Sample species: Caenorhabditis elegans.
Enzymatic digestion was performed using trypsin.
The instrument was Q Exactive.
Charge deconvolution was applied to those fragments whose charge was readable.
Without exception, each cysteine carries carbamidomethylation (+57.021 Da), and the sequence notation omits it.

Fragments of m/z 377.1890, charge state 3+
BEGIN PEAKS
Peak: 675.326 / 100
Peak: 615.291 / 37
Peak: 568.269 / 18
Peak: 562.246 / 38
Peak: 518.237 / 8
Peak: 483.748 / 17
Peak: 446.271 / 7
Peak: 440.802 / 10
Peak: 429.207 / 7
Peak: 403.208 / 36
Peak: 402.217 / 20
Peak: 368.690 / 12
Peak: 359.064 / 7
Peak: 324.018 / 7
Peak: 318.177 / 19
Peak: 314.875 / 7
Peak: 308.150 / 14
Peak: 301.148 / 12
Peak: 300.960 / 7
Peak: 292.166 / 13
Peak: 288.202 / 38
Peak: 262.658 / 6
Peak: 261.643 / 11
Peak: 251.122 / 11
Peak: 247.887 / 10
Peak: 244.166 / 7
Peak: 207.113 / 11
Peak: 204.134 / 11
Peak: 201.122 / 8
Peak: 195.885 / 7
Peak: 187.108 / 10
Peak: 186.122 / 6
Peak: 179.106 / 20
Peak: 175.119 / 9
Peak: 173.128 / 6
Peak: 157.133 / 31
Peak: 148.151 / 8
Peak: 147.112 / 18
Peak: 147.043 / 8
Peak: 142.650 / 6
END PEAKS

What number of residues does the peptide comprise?
Residue count: 9.

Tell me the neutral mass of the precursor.
With 1.00728 as the proton mass, (m/z − 1.00728) × 3 = 1128.545 Da.

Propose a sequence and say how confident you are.
YYKIDENGK
Conf.: very high

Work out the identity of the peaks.
y_1 (147.112), y_2 (204.134), y_3 (318.177), y_5 (562.246), y_6 (675.326), y_7 2+ (402.217), y_8 2+ (483.748), y_2-H2O (186.122), y_2-NH3 (187.108), y_3-NH3 (301.148), y_4-H2O (429.207)

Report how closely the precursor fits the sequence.
From the calculated m/z, 377.1890, an error of 0.0 ppm follows.

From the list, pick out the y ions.
y1, y2, y3, y5, y6, y7 and y8.

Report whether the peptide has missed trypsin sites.
Number missed: 1, directly after K3.

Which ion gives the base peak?
m/z 675.326 is assigned as y_6, that is, the last 6 residues (IDENGK), charge 1+.